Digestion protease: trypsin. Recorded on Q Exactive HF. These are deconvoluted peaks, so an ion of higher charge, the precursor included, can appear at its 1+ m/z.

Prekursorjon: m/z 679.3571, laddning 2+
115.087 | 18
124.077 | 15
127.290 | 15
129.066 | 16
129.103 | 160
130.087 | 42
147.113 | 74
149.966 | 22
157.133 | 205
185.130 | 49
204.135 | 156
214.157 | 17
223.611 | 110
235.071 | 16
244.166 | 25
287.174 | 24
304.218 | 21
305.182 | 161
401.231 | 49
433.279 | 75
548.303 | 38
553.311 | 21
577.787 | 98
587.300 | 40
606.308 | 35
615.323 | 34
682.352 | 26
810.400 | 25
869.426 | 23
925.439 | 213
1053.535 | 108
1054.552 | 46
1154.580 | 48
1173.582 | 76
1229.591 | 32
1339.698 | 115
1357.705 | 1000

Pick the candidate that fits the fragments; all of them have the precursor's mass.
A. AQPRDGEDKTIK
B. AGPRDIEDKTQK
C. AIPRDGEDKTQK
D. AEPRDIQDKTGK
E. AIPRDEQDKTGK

Result: E, AIPRDEQDKTGK.

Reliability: very strong
Ions assigned: y1-H2O (129.103); y1-NH3 (130.087); y1 (147.113); a2 (157.133); b2 (185.130); y2 (204.135); y3-H2O (287.174); y3 (305.182); y4 (433.279); y5 (548.303); b5 (553.311); b10^2 (577.787); y10^2 (587.300); b11^2 (606.308); b6 (682.352); b7 (810.400); b8 (925.439); b9 (1053.535); b10 (1154.580); y10 (1173.582); parent (1357.705)